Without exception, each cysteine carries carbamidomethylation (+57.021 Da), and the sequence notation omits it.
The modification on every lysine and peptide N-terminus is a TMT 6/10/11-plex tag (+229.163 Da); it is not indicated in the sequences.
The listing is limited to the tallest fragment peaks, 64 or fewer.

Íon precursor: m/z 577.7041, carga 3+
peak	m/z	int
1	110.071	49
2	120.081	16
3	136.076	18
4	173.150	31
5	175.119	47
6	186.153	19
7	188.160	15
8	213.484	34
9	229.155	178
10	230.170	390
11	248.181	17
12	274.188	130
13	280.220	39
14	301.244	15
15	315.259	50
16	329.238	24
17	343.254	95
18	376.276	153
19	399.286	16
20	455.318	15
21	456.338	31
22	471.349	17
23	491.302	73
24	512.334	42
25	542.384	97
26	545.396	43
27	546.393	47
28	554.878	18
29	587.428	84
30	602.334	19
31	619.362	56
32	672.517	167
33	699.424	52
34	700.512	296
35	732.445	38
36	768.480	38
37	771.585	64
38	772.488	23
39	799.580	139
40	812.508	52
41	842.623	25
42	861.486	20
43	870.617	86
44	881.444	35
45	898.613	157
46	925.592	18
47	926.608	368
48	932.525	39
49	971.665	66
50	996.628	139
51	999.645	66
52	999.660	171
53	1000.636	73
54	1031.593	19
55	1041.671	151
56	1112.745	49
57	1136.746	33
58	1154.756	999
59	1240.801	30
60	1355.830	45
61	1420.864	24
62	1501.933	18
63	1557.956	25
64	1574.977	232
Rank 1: KIVAELQDK
Posterior probability: 0.99
Chemical formula: C70[13C]12H142N15[15N]3O21; Precursor mass error: -0.3 ppm; Share of listed intensity explained: 36%; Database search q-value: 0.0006; Measured neutral mass: 1730.090 Da; Residues whose order the peaks leave open: none
Peaks accounted for:
376.276 → y1
491.302 → y2
619.362 → y3
732.445 → y4
861.486 → y5
932.525 → y6
1031.593 → y7
587.428 → b1
700.512 → b2
799.580 → b3
870.617 → b4
999.660 → b5
1112.745 → b6
1240.801 → b7
1355.830 → b8
602.334 → y3-NH3
672.517 → a2
771.585 → a3
842.623 → a4
971.665 → a5
230.170 → tag ion

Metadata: The sample under study is from Homo sapiens. Sample details: material: esophageal biopsy; multiplexed: Barrett's esophagus, paired adjacent normal and non-Barrett's control biopsies. Peptides were generated by digestion with trypsin. Acquisition was done on Q Exactive HF-X. The peak lists were processed by MaxQuant, which moves fragments of known charge to their 1+ m/z.